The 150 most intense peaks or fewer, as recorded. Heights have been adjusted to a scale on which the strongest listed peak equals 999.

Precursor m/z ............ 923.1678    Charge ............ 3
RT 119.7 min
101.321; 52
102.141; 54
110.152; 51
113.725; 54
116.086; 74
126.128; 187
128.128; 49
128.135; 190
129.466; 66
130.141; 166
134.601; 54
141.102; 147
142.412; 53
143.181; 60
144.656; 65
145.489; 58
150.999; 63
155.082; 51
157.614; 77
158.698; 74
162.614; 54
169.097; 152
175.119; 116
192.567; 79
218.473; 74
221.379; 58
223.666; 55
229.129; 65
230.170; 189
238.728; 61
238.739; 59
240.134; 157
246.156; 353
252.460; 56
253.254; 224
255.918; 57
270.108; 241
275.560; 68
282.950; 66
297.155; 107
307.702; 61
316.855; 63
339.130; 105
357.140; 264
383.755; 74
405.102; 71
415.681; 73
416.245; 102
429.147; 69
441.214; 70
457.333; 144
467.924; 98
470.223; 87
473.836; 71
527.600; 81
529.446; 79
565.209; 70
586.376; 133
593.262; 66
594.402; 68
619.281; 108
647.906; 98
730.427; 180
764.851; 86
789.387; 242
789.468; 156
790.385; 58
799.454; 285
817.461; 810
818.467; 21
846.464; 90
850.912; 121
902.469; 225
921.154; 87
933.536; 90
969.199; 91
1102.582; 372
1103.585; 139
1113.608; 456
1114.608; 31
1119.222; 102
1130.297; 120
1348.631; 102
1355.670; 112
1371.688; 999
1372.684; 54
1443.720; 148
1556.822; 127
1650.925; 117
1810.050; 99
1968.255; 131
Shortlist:
1) K(+229.16)VESGSPAAGVLAPGDSIIGIGNSDAR	good
Modified residues: a TMT 6/10/11-plex tag on K1
Formula: C115[13C]4H200N33[15N]O41
Explained intensity: 60%
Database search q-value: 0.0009
Taxon: Mytilus galloprovincialis
Stretches of unproven order: K1-V2, S4-G5, P7-G10, V11-A13, P14-D16, S17-I18, G20-I21, G22-D25
Annotated peaks: 175.119 = y_1, 246.156 = y_2, 619.281 = y_6, 789.387 = y_8, 902.469 = y_9, 1102.582 = y_11, 1371.688 = y_14, 457.333 = b_2, 586.376 = b_3, 730.427 = b_5, 817.461 = b_6, 1113.608 = b_10, 229.129 = y_2-NH3, 799.454 = b_6-H2O, 789.468 = a_6, 141.102 = int PA-CO, 155.082 = int PG, 169.097 = int PA, 240.134 = int PAA, 270.108 = int PGD, 297.155 = int PAAG, 357.140 = int PGDS, 470.223 = int PGDSI, 230.170 = whole tag, 126.128 = reporter ion, 128.128 = reporter ion, 128.135 = reporter ion, 130.141 = reporter ion, 790.385 = y_8 13C, 818.467 = b_6 13C, 1103.585 = y_11 13C, 1114.608 = b_10 13C, 1372.684 = y_14 13C

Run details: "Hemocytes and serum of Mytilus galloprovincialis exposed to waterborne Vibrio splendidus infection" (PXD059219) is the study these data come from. Sample: Mytilus galloprovincialis. Enzyme: trypsin. MS instrument: LTQ Orbitrap Elite.